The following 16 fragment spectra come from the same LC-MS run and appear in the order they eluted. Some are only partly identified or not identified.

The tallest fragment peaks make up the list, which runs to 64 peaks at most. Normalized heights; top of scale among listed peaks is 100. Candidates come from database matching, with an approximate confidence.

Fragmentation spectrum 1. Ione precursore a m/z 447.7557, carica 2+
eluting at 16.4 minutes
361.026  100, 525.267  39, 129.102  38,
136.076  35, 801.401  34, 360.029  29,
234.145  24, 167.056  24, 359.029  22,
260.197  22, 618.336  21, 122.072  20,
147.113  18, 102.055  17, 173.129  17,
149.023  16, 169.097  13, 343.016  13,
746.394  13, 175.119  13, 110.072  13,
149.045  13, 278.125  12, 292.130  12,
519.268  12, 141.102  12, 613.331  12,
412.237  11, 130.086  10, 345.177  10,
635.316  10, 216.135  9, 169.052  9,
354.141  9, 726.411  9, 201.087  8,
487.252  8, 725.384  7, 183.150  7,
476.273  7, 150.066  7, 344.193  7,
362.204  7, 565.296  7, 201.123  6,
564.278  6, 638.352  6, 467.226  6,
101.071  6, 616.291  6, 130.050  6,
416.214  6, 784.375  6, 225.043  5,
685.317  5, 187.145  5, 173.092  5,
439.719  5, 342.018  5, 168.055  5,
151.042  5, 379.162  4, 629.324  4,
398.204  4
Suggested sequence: APLHTDLK
Est. probability: 0.99
Mods: none | Error: -0.2 ppm | Precursor neutral mass: 893.497 Da
Interpreted peaks: 147.113 = y(1) | 260.197 = y(2) | 476.273 = y(4) | 613.331 = y(5) | 726.411 = y(6) | 412.237 = y(7)++ | 169.097 = b(2) | 635.316 = b(6) | 129.102 = y(1)-H2O | 130.086 = y(1)-NH3 | 141.102 = a(2) | 110.072 = immonium H
Looks chimeric with: SKAEAESLYQSK (3+), giving 216.135 = b(2) | 234.145 = y(2) | 362.204 = y(3) | 416.214 = b(4) | 487.252 = b(5) | 525.267 = y(4) | 616.291 = b(6) | 638.352 = y(5) | 725.384 = y(6)

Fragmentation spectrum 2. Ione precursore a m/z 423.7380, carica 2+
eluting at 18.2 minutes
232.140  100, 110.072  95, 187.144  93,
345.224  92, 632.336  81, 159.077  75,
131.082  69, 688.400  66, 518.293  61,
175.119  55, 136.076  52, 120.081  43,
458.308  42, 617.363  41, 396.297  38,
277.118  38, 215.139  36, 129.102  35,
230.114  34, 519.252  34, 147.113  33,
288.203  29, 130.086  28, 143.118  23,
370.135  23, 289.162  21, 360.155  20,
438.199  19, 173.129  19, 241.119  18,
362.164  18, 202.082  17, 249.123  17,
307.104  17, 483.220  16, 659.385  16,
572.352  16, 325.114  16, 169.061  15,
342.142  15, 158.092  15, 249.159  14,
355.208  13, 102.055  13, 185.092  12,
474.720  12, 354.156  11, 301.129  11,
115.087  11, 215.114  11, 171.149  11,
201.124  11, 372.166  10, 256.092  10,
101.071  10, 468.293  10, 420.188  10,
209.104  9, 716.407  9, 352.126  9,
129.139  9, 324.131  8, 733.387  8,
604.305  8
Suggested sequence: SAAVTEIR
Est. probability: 0.80
Close rivals: TQVETLR (confidence 0.15)
The fragments do not clearly separate these candidates.
Precursor neutral mass: 845.461 Da
Interpreted peaks (best match): 175.119 = y(1) | 288.203 = y(2) | 518.293 = y(4) | 617.363 = y(5) | 688.400 = y(6) | 159.077 = b(2) | 230.114 = b(3) | 158.092 = y(1)-NH3 | 131.082 = a(2) | 102.055 = immonium E

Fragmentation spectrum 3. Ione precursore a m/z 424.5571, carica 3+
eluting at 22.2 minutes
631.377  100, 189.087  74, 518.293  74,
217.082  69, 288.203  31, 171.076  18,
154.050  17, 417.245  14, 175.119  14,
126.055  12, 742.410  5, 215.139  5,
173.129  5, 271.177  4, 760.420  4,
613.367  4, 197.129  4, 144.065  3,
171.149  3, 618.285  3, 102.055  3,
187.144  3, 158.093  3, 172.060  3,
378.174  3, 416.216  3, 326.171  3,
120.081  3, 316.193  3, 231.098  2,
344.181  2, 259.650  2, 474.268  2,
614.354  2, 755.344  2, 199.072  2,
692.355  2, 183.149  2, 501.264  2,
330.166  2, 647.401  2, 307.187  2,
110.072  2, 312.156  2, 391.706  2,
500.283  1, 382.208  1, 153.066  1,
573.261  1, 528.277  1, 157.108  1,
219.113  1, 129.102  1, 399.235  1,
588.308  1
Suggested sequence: unidentified
Precursor neutral mass: 1270.649 Da
Several fragments fit a peptide of similar m/z: SEITELR (2+), giving 175.119 = y(1) | 217.082 = b(2) | 288.203 = y(2) | 330.166 = b(3) | 417.245 = y(3) | 518.293 = y(4) | 631.377 = y(5) | 760.420 = y(6)

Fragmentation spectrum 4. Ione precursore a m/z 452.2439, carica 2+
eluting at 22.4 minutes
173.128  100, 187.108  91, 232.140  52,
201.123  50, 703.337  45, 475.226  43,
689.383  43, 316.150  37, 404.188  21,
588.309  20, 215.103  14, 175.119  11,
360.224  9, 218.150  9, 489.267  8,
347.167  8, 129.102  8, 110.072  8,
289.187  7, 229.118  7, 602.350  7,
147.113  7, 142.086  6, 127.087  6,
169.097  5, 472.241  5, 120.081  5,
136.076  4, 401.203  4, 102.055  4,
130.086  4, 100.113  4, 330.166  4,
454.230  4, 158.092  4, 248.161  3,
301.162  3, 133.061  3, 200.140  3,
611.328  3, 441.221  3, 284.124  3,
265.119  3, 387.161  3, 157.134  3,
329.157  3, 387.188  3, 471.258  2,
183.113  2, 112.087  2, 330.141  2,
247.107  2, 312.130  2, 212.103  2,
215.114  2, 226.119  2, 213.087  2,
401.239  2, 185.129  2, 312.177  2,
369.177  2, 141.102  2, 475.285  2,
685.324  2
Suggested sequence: DVSLEAAAK
Est. probability: 0.99
Mods: none | Error: +2.6 ppm | Precursor neutral mass: 902.473 Da
Interpreted peaks: 147.113 = y(1) | 218.150 = y(2) | 289.187 = y(3) | 360.224 = y(4) | 489.267 = y(5) | 602.350 = y(6) | 689.383 = y(7) | 215.103 = b(2) | 129.102 = y(1)-H2O | 130.086 = y(1)-NH3 | 200.140 = y(2)-H2O | 201.123 = y(2)-NH3 | 471.258 = y(5)-H2O | 472.241 = y(5)-NH3 | 284.124 = b(3)-H2O | 187.108 = a(2) | 330.166 = SLE internal | 401.203 = SLEA internal | 102.055 = immonium E

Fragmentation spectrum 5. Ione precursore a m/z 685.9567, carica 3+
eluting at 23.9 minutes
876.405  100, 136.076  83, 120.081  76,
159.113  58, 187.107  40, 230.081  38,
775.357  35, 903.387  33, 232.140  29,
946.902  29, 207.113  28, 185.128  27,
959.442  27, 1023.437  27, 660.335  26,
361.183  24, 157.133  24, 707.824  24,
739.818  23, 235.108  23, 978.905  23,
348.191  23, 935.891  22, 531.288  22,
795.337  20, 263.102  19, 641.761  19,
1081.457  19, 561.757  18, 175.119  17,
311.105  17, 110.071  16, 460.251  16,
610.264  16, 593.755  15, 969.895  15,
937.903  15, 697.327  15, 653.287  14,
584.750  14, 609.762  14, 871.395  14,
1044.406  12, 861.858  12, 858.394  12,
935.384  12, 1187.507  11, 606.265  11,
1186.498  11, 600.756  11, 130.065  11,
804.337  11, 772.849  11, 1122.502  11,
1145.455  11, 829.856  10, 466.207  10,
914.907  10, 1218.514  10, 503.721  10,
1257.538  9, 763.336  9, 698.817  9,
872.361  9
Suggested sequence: VSFDEPVHTGDTTGM[Oxidation]GSM[Oxidation]R
Est. probability: 0.90
Mods: oxidation on M15 and oxidation on M18 | Error: -9.3 ppm | Precursor neutral mass: 2054.848 Da
Interpreted peaks: 175.119 = y(1) | 466.207 = y(4) | 872.361 = y(8) | 1044.406 = y(10) | 1145.455 = y(11) | 641.761 = y(12)++ | 739.818 = y(14)++ | 804.337 = y(15)++ | 861.858 = y(16)++ | 935.384 = y(17)++ | 978.905 = y(18)++ | 187.107 = b(2) | 606.265 = y(6)-CH4SO | 1081.457 = y(11)-CH4SO | 1218.514 = y(12)-CH4SO | 609.762 = y(12)-CH4SO++ | 707.824 = y(14)-CH4SO++ | 795.337 = y(15)-H2O++ | 829.856 = y(16)-CH4SO++ | 903.387 = y(17)-CH4SO++ | 946.902 = y(18)-CH4SO++ | 969.895 = y(18)-H2O++ | 159.113 = a(2) | 110.071 = immonium H | 120.081 = immonium F | 610.264 = y(12)-CH4SO++ isotope | 935.891 = y(17)++ isotope
Looks chimeric with: LAYM[Oxidation]TDEAVEGR (2+), giving 185.128 = b(2) | 232.140 = y(2) | 348.191 = b(3) | 361.183 = y(3) | 460.251 = y(4) | 531.288 = y(5) | 775.357 = y(7) | 876.405 = y(8) | 1023.437 = y(9) | 1186.498 = y(10) | 1257.538 = y(11)

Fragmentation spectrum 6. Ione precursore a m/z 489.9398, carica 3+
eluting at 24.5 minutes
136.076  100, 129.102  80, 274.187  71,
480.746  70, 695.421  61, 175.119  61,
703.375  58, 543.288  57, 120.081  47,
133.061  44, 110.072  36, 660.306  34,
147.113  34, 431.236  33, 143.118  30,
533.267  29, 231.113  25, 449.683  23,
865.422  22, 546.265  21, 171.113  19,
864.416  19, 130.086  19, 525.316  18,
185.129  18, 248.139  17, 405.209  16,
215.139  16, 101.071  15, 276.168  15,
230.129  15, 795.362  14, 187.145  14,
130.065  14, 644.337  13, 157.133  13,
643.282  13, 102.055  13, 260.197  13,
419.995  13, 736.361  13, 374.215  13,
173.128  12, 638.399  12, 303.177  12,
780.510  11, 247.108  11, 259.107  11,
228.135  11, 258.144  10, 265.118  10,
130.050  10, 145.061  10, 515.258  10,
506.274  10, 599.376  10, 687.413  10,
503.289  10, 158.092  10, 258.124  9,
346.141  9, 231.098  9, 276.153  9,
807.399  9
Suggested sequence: TGRPLIGINDGAGAR
Est. probability: 0.99
Mods: none | Error: +1.5 ppm | Precursor neutral mass: 1466.798 Da
Interpreted peaks: 175.119 = y(1) | 303.177 = y(3) | 374.215 = y(4) | 431.236 = y(5) | 546.265 = y(6) | 660.306 = y(7) | 158.092 = b(3)++ | 525.316 = b(5) | 638.399 = b(6) | 695.421 = b(7) | 643.282 = y(7)-NH3

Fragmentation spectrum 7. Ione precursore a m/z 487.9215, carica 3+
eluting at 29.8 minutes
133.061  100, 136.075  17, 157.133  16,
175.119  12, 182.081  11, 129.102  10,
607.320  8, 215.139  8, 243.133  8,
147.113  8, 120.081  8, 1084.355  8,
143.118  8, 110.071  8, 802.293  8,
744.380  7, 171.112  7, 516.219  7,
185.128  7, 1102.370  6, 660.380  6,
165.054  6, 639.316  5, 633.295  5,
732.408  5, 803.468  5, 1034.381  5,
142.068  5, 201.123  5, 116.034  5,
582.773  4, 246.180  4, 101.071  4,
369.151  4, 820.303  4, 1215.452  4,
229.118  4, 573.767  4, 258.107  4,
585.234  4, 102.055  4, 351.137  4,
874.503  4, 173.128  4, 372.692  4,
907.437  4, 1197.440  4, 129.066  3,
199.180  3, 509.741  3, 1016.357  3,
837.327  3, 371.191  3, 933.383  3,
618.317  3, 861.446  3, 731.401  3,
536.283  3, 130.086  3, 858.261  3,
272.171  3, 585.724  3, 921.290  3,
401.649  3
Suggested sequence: ALIEQYHAYTPR
Est. probability: 0.99
Mods: none | Error: +1.0 ppm | Precursor neutral mass: 1460.743 Da
Interpreted peaks: 175.119 = y(1) | 272.171 = y(2) | 536.283 = y(4) | 607.320 = y(5) | 744.380 = y(6) | 372.692 = y(6)++ | 907.437 = y(7) | 582.773 = y(9)++ | 639.316 = y(10)++ | 185.128 = b(2) | 509.741 = y(8)-NH3++ | 573.767 = y(9)-H2O++ | 157.133 = a(2) | 371.191 = IEQ internal | 101.071 = immonium Q | 102.055 = immonium E | 110.071 = immonium H | 136.075 = immonium Y

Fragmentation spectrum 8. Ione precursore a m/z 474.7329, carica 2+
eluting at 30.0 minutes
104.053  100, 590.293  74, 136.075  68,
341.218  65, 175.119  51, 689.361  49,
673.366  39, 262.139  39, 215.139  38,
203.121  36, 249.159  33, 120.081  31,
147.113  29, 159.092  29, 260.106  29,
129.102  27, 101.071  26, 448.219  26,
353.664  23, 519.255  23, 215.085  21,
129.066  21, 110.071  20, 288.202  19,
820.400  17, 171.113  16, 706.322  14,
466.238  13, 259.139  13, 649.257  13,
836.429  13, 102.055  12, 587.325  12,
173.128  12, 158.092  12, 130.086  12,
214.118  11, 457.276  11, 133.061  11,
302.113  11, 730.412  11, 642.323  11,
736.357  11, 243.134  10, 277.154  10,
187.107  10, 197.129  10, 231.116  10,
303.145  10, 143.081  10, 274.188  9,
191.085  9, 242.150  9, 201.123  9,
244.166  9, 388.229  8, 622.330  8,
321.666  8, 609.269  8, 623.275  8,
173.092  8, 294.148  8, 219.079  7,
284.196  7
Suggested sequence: GAMVAAWDK
Est. probability: 0.99
Mods: none | Error: -2.4 ppm | Precursor neutral mass: 947.451 Da
Interpreted peaks: 147.113 = y(1) | 262.139 = y(2) | 448.219 = y(3) | 519.255 = y(4) | 590.293 = y(5) | 689.361 = y(6) | 820.400 = y(7) | 129.066 = b(2) | 260.106 = b(3) | 129.102 = y(1)-H2O | 130.086 = y(1)-NH3 | 101.071 = a(2) | 242.150 = VAA internal | 104.053 = immonium M | 159.092 = immonium W

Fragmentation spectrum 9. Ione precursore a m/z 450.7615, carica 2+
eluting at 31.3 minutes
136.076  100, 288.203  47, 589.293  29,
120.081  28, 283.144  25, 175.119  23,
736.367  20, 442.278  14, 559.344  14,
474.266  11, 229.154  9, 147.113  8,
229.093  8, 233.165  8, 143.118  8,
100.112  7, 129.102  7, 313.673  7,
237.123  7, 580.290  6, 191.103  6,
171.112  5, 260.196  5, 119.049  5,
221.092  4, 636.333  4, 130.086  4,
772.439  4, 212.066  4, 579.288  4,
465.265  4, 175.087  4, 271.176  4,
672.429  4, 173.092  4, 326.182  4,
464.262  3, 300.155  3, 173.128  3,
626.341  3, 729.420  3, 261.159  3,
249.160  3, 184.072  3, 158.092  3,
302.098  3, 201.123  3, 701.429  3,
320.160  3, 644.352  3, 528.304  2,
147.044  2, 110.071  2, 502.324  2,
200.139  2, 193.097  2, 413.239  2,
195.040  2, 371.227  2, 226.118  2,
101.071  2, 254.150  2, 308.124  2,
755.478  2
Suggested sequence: NNIGLELK
Est. probability: 0.90
Mods: none | Error: +0.9 ppm | Precursor neutral mass: 899.508 Da
Interpreted peaks: 147.113 = y(1) | 260.196 = y(2) | 502.324 = y(4) | 559.344 = y(5) | 672.429 = y(6) | 229.093 = b(2) | 129.102 = y(1)-H2O | 130.086 = y(1)-NH3 | 371.227 = y(3)-H2O | 212.066 = b(2)-NH3

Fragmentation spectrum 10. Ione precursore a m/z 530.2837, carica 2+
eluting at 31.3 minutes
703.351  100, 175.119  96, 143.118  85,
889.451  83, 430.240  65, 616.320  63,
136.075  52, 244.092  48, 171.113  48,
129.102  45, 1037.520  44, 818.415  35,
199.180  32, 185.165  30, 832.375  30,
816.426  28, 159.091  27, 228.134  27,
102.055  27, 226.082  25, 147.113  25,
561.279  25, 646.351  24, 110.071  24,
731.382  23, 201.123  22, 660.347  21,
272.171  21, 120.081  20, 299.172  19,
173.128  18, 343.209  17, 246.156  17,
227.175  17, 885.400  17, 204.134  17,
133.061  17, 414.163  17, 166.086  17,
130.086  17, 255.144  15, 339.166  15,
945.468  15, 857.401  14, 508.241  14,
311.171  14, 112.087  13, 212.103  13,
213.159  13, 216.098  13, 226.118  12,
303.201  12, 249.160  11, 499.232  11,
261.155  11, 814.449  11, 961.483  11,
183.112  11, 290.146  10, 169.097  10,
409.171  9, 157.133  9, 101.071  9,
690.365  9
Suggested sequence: AVASAVWEAR
Est. probability: 0.99
Mods: none | Error: +1.8 ppm | Precursor neutral mass: 1058.553 Da
Interpreted peaks: 175.119 = y(1) | 246.156 = y(2) | 561.279 = y(4) | 660.347 = y(5) | 731.382 = y(6) | 818.415 = y(7) | 889.451 = y(8) | 171.113 = b(2) | 311.171 = b(4)-H2O | 143.118 = a(2) | 102.055 = immonium E | 112.087 = immonium R-NH3 | 159.091 = immonium W

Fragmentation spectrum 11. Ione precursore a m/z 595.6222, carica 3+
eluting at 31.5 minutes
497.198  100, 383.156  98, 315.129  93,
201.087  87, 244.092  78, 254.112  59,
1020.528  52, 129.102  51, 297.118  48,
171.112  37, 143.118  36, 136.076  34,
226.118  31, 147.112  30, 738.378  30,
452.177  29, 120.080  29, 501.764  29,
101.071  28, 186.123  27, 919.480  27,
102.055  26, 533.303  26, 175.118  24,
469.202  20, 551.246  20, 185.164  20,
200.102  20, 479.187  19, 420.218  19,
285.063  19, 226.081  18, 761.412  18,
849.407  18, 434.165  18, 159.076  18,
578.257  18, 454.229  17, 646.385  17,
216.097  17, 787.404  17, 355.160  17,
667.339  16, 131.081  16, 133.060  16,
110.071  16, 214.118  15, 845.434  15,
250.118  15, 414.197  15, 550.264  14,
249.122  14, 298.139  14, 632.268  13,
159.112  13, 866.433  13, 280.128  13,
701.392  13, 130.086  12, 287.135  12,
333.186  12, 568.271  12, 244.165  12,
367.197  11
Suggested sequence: AQVM[Oxidation]DALSSQANVSGYK
Est. probability: 0.85
Mods: oxidation on M4 | Error: +2.1 ppm | Precursor neutral mass: 1783.845 Da
Interpreted peaks: 147.112 = y(1) | 367.197 = y(3) | 454.229 = y(4) | 667.339 = y(6) | 738.378 = y(7) | 866.433 = y(8) | 200.102 = b(2) | 632.268 = b(6) | 129.102 = y(1)-H2O | 130.086 = y(1)-NH3 | 849.407 = y(8)-NH3 | 568.271 = b(6)-CH4SO | 101.071 = immonium Q | 136.076 = immonium Y
Looks chimeric with: VATGTDLLSGTR (2+), giving 171.112 = b(2) | 175.118 = y(1) | 333.186 = y(3) | 420.218 = y(4) | 533.303 = y(5) | 646.385 = y(6) | 761.412 = y(7) | 919.480 = y(9) | 1020.528 = y(10)

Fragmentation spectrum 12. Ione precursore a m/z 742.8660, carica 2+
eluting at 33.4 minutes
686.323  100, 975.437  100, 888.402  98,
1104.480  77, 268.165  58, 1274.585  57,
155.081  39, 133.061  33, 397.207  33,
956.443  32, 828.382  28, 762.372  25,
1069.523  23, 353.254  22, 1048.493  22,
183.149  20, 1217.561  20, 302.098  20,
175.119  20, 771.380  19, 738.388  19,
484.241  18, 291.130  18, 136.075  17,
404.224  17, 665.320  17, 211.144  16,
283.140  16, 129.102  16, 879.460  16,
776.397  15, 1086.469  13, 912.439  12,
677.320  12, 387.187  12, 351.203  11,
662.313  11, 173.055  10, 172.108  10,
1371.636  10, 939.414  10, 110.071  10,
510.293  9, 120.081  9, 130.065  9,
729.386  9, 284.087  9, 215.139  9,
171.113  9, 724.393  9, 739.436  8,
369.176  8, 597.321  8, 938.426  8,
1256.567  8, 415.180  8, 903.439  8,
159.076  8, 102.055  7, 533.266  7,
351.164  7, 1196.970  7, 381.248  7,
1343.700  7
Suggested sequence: LPGLESPEEESAAR
Est. probability: 0.99
Mods: none | Error: +1.3 ppm | Precursor neutral mass: 1483.717 Da
Interpreted peaks: 175.119 = y(1) | 404.224 = y(4) | 533.266 = y(5) | 662.313 = y(6) | 888.402 = y(8) | 975.437 = y(9) | 1104.480 = y(10) | 1217.561 = y(11) | 1274.585 = y(12) | 1371.636 = y(13) | 686.323 = y(13)++ | 211.144 = b(2) | 268.165 = b(3) | 381.248 = b(4) | 510.293 = b(5) | 597.321 = b(6) | 1086.469 = y(10)-H2O | 1256.567 = y(12)-H2O | 677.320 = y(13)-H2O++ | 183.149 = a(2) | 353.254 = a(4) | 155.081 = PG internal | 159.076 = SA internal | 171.113 = GL internal | 387.187 = GLES internal | 397.207 = PGLE internal | 484.241 = PGLES internal | 102.055 = immonium E

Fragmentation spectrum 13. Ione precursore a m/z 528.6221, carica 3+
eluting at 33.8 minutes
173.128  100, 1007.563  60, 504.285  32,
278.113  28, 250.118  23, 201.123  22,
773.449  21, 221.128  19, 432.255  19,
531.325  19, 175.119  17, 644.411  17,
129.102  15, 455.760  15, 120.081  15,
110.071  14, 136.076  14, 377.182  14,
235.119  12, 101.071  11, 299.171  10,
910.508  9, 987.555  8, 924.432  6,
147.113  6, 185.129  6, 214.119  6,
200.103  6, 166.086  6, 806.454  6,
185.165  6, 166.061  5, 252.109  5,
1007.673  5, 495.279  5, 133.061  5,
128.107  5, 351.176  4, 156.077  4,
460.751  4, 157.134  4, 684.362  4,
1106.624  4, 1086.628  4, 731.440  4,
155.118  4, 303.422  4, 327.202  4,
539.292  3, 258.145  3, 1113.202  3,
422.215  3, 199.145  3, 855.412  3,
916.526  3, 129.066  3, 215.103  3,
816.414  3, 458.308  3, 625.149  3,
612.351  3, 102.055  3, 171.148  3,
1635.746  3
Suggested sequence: TVNYVPHESVVLAR
Est. probability: 0.99
Mods: none | Error: -1.4 ppm | Precursor neutral mass: 1582.844 Da
Interpreted peaks: 175.119 = y(1) | 458.308 = y(4) | 644.411 = y(6) | 773.449 = y(7) | 910.508 = y(8) | 455.760 = y(8)++ | 1007.563 = y(9) | 504.285 = y(9)++ | 1106.624 = y(10) | 201.123 = b(2) | 495.279 = y(9)-H2O++ | 173.128 = a(2) | 157.134 = LA-CO internal | 171.148 = VV-CO internal | 185.129 = LA internal | 199.145 = VV internal | 214.119 = VN internal | 235.119 = PH internal | 250.118 = NY-CO internal | 278.113 = NY internal | 377.182 = VNY internal | 102.055 = immonium E | 110.071 = immonium H | 136.076 = immonium Y

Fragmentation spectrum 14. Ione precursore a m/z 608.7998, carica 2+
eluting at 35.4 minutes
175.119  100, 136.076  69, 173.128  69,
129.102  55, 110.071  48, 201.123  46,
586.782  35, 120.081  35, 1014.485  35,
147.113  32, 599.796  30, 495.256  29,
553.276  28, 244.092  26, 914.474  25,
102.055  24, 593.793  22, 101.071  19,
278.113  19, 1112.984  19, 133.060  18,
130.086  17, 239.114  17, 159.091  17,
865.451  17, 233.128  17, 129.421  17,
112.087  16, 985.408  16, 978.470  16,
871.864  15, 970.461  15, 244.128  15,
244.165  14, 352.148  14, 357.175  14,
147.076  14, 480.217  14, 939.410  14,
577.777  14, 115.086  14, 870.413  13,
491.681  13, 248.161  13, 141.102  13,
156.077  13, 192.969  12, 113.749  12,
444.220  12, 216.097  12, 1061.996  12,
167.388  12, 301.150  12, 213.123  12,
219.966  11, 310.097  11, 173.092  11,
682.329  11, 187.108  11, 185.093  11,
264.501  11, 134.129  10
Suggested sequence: not identified
Precursor neutral mass: 1215.585 Da

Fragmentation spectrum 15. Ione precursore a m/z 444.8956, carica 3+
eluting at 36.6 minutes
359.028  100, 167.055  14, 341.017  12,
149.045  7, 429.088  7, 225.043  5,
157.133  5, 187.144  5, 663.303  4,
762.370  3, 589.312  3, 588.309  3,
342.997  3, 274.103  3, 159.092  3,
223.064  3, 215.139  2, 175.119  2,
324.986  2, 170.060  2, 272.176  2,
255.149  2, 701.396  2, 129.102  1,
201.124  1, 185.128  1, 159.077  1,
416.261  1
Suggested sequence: ALSADIVGMHYR
Est. probability: 0.90
Mods: none | Error: -0.5 ppm | Precursor neutral mass: 1331.665 Da
Interpreted peaks: 175.119 = y(1) | 663.303 = y(5) | 762.370 = y(6) | 185.128 = b(2) | 157.133 = a(2)

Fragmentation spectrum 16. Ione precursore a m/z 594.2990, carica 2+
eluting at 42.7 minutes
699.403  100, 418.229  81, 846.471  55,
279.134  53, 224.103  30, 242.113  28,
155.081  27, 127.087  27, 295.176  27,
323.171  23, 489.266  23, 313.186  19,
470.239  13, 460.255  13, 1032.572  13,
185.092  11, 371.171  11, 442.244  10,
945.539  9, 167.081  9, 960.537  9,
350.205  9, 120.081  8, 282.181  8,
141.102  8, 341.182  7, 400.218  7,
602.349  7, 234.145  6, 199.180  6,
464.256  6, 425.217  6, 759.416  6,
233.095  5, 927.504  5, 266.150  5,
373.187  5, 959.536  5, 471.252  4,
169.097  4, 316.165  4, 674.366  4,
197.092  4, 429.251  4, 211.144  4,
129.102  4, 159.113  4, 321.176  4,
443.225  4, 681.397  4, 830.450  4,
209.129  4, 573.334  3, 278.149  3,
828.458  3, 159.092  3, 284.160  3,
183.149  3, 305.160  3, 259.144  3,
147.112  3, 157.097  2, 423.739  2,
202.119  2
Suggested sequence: EMPAWLQANK
Est. probability: 0.90
Mods: none | Error: +2.5 ppm | Precursor neutral mass: 1186.583 Da
Interpreted peaks: 147.112 = y(1) | 460.255 = y(4) | 573.334 = y(5) | 759.416 = y(6) | 830.450 = y(7) | 927.504 = y(8) | 464.256 = y(8)++ | 129.102 = y(1)-H2O | 442.244 = y(4)-H2O | 443.225 = y(4)-NH3 | 233.095 = a(2) | 159.092 = immonium W
Looks chimeric with: GPSVFPLAPSSK (2+), giving 155.081 = b(2) | 234.145 = y(2) | 242.113 = b(3) | 321.176 = y(3) | 341.182 = b(4) | 418.229 = y(4) | 489.266 = y(5) | 602.349 = y(6) | 699.403 = y(7) | 846.471 = y(8) | 945.539 = y(9) | 1032.572 = y(10)

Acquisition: Species in the dataset: Homo sapiens and Mycobacterium tuberculosis H37Rv. Proof-of-concept study testing whether pulmonary tuberculosis can be diagnosed from exhaled breath condensate (EBC) by detecting Mycobacterium tuberculosis lipids, lipoarabinomannan and proteins. Label-free proteomics compared individual EBCs from smear-positive adult TB patients and culture- or smear-positive children with healthy adults, healthy children and adults with bacterial pneumonia, and followed some children during anti-TB treatment. The digestion used trypsin. Instrument | Q Exactive HF-X.